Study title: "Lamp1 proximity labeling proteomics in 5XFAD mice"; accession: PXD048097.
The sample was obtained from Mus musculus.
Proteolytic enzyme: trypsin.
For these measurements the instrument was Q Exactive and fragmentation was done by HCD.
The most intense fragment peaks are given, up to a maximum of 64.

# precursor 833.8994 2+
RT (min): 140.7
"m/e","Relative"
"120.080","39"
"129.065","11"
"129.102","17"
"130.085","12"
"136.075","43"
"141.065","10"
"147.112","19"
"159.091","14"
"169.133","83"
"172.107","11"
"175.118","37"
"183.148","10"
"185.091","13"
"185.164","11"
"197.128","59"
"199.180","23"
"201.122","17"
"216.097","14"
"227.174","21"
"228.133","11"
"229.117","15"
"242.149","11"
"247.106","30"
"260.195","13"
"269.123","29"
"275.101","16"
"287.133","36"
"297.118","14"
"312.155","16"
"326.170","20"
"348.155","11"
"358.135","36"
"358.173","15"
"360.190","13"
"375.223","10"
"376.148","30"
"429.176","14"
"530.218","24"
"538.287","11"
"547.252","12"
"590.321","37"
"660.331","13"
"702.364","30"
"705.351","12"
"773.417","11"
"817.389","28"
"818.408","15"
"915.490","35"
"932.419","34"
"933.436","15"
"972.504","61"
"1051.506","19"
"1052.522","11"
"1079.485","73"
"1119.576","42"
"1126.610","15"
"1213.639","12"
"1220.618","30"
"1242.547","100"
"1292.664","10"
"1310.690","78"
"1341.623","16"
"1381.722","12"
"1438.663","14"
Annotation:
120.080 → immonium F
136.075 → immonium Y
159.091 → immonium W
175.118 → y1
201.122 → a2
229.117 → b2
312.155 → int DPV
326.170 → b3
360.190 → int PVY
702.364 → y5
817.389 → y6
932.419 → y7
1242.547 → y9
1341.623 → y10
1438.663 → y11
Best match: IDPVYFDDNWLNR (0.99)
Formula: C77H107N19O23
Mass error: +3.3 ppm
Bonds covered: 7 of 12
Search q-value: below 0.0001
From protein: Protein Hook homolog 3 (Hook3, Q8BUK6)
Protein positions: 48-60
Protein's organism: Mus musculus
Neutral mass: 1665.784 Da
Likely interfering peptide: ASQAPSSFQLLYDLK [z=2] - y1 147.112, y2 260.195, b3 287.133, b4 358.173, y3 375.223, y4 538.287, y9 1126.610, y10 1213.639, y11 1310.690, y12 1381.722